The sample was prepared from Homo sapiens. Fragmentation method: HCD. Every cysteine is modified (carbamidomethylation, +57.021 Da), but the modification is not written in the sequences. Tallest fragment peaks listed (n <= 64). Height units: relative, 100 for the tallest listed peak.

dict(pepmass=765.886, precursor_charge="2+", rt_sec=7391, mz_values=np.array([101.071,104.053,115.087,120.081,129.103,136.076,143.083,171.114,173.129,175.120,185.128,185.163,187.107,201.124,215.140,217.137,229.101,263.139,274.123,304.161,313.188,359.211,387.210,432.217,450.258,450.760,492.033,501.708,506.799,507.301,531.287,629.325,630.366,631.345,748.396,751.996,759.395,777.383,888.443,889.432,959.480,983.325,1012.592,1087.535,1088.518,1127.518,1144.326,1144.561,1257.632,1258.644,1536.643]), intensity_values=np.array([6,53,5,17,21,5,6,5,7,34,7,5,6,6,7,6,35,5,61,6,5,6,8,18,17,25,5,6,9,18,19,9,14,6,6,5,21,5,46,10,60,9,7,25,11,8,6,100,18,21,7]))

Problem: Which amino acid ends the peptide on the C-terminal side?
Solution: Arginine [R].

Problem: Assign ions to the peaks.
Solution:
mz,ion
175.120,y1 +R
304.161,y2 +E
432.217,y3 +Q
531.287,y4 +V
630.366,y5 +V
759.395,y6 +E
888.443,y7 +E
959.480,y8 +A
1087.535,y9 +Q
1144.561,y10 +G
1257.632,y11 +L
629.325,y11++
143.083,b2 +AA
274.123,b3 +M
387.210,b4 +L
1127.518,y10-NH3
115.087,a2
359.211,a4
171.114,internal LG
101.071,Q immonium
104.053,M immonium
1258.644,y11 isotope

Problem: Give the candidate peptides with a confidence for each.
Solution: AAMLGQAEEVVQER
Match probability: 0.99
Also possible: none found

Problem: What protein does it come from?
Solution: T-complex protein 1 subunit alpha (TCP1, P17987), residues 342 to 355.

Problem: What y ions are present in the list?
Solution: y1, y2, y3, y4, y5, y6, y7, y8, y9, y10 and y11.